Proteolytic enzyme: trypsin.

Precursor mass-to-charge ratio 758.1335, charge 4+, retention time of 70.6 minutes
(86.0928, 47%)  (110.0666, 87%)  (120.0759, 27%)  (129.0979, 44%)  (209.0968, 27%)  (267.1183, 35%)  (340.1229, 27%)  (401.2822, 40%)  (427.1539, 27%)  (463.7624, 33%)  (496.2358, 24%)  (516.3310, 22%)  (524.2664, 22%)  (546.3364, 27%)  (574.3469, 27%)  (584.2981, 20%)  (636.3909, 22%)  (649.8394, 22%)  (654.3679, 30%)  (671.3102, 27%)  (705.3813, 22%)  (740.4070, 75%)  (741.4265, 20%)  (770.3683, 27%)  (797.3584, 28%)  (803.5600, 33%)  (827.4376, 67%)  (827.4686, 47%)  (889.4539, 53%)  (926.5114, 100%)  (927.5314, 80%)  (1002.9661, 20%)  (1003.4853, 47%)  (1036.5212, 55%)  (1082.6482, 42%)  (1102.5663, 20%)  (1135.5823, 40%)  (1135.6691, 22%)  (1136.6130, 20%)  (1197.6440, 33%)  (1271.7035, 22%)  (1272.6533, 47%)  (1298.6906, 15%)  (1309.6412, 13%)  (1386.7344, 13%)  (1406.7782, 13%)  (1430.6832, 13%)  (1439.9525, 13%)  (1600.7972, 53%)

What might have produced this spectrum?
[Gln->pyro-Glu]-QILVHADEFVHAGEAMTDGVVSSHDILR
Match probability: 99%

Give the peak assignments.
y3	401.2822
y4	516.3310
y6	740.4070
y7	827.4376
y8	926.5114
y8^2+	463.7624
y11	1197.6440
y12	1298.6906
y12^2+	649.8394
b5	574.3469
b8	889.4539
b9	1036.5212
b10	1135.5823
b11	1272.6533
b15	1600.7972
b19^2+	1002.9661

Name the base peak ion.
Peak at m/z 926.5114, assigned y8: the last 8 residues (VSSHDILR), charge 1+.